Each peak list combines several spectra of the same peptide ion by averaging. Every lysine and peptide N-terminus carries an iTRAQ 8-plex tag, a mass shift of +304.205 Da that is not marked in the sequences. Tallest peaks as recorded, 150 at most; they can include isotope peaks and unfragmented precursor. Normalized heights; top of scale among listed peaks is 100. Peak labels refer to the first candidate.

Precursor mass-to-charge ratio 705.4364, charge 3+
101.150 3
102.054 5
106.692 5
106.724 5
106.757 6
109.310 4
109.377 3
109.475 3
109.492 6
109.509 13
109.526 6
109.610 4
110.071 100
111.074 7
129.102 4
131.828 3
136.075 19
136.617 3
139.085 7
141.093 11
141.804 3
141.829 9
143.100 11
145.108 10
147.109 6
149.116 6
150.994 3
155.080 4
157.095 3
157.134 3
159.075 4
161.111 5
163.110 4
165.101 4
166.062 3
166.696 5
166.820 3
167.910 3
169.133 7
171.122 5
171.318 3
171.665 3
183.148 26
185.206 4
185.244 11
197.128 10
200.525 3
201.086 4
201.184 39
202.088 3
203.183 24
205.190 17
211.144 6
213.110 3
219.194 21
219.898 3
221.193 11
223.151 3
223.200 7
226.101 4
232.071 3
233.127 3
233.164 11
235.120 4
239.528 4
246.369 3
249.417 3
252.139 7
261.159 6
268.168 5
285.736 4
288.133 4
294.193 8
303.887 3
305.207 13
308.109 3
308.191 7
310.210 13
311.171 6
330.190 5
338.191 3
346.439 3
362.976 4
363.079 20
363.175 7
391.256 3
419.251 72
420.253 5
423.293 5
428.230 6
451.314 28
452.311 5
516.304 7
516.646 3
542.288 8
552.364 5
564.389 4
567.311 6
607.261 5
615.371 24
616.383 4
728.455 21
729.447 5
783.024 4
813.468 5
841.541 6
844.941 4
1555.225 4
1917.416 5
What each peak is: 110.071 -> imm. H; 111.074 -> imm. H isotope; 268.168 -> y2-NH3++; 305.207 -> tag ion; 310.210 -> int. PVL; 391.256 -> a1; 419.251 -> b1; 420.253 -> b1 isotope; 423.293 -> int. PVLL; 451.314 -> y1; 452.311 -> y1 isotope; 516.304 -> b2; 552.364 -> y2; 615.371 -> b3; 616.383 -> b3 isotope; 728.455 -> b4; 729.447 -> b4 isotope; 813.468 -> y5; 841.541 -> b5
Suggested sequence: NPVLLLHPLGGFTK
Reliability: 99%
Modifications: only the fixed ones | Monoisotopic mass: 2113.2873 Da | Bonds covered: 8 of 13

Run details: The sample is from Arabidopsis thaliana. Fragmentation | HCD.